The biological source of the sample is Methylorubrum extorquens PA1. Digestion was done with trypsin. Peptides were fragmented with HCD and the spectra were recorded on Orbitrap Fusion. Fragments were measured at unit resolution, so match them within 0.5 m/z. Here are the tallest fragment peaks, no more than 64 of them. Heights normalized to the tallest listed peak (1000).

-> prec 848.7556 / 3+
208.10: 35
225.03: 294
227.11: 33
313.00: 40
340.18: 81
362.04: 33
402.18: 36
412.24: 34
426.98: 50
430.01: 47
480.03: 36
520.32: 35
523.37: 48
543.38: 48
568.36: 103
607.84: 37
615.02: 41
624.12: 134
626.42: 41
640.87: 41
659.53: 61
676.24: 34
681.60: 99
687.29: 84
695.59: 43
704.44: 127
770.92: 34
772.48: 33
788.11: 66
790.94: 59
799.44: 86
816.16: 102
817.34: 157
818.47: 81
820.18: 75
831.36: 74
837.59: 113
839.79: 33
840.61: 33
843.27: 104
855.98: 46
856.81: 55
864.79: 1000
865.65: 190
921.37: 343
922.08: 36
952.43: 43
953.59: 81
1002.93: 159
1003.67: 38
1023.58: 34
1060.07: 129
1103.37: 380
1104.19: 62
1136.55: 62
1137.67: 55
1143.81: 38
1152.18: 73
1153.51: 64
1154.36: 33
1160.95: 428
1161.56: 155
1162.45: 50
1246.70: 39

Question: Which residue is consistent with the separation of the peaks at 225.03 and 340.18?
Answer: A gap of 115.15 fits aspartate (D), residue mass 115.03.

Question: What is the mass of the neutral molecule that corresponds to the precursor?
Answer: Take the m/z, subtract 1.00728, multiply what remains by 3, and you get 2543.245 Da.

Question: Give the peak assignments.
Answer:
b2 225.03
b3 340.18
y10 2+ 624.12
y11 2+ 681.60
b6-NH3 687.29
b6 704.44
b7-H2O 799.44
y14 2+ 816.16
b7 817.34
b7 isotope 818.47
y15 2+ 864.79
y16 2+ 921.37
y8-NH3 or b9-H2O 953.59
y17 2+ 1002.93
y19 2+ 1103.37
y20 2+ 1160.95
y10 1246.70

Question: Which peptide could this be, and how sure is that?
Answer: SHDSNYLPGPDDIYISPTQIRR (99%)